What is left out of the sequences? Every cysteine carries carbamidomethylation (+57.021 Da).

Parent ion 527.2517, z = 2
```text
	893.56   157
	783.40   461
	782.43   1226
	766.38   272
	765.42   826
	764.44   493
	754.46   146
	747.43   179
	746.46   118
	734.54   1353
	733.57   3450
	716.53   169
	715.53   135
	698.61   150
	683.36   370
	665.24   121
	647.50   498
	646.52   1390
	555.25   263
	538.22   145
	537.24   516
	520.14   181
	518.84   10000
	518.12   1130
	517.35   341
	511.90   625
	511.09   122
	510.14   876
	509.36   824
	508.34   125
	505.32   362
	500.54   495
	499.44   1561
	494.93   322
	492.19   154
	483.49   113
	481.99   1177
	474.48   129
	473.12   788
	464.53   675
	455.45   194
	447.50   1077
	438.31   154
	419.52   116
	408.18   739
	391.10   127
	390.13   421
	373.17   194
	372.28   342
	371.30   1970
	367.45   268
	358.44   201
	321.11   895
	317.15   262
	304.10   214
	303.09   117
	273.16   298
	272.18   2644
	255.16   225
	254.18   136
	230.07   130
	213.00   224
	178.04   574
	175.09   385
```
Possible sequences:
  CCSFKVPR, almost certain
Elemental formula: C44H72N14O12S2 | Calculated monoisotopic mass: 1052.4896 Da | Precursor mass error: -0.7 ppm | Bonds covered: 7 of 7 | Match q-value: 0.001 | Species: Mus musculus | Observed mass: 1052.489 Da | Residues the ladder does not order: none
Ion assignments: 175.09: y1+, 255.16: y2-NH3+, 272.18: y2+, 304.10: b2-NH3+, 321.11: b2+, 367.45: y6++, 371.30: y3+, 372.28: y3+ iso1, 390.13: b3-H2O+, 391.10: b3-H2O+ iso1, 408.18: b3+, 447.50: y7++, 499.44: y4+, 500.54: y4+ iso1, 518.12: precursor-H2O++, 537.24: b4-H2O+, 538.22: b4-H2O+ iso1, 555.25: b4+, 646.52: y5+, 647.50: y5+ iso1, 683.36: b5+, 733.57: y6+, 734.54: y6+ iso1, 764.44: b6-H2O+, 765.42: b6-NH3+, 766.38: b6-NH3+ iso1, 782.43: b6+, 783.40: b6+ iso1

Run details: Sample source (organism): Mus musculus. The sample: strain: Neuro2A; material: cells; extract: FLAG immunoprecipitate. Proteins were cut into peptides with trypsin. The experiment used LTQ Orbitrap as its mass spectrometer. The fragment scans are low resolution (about ±0.5 m/z).